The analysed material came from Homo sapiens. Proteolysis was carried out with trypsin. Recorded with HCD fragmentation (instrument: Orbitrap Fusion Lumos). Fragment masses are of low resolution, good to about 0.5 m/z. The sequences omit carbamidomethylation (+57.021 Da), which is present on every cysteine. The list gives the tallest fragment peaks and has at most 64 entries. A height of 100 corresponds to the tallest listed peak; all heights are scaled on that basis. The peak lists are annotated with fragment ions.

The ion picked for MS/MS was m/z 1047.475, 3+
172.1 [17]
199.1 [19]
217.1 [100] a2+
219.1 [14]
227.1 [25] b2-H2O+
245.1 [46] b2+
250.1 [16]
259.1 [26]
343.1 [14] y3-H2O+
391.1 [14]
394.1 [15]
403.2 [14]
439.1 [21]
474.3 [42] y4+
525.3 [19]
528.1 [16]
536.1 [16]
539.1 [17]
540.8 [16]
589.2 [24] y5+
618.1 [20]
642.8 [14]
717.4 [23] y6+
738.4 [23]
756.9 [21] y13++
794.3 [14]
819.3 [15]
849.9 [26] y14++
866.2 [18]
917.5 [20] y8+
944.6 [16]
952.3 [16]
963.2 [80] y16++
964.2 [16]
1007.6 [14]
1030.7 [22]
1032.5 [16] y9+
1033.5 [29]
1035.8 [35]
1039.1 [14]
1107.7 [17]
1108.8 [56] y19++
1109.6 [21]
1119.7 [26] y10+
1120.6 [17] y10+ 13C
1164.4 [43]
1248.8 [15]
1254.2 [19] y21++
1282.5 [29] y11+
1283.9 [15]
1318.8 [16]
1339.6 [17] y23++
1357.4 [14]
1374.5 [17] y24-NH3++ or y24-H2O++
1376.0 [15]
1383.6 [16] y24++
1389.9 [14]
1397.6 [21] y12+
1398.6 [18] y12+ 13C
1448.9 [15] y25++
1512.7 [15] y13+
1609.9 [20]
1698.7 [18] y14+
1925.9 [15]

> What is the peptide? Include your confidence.
MIMSGNYQFGSPEWDDYSDTVKDLVSR (99%)

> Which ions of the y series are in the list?
y4, y5, y6, y8, y9, y10, y11, y12, y13, y14, y16, y19, y21, y23, y24 and y25.

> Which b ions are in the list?
b2.

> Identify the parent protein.
Phosphorylase b kinase gamma catalytic chain, skeletal muscle/heart isoform (PHKG1, Q16816), residues 241 to 267.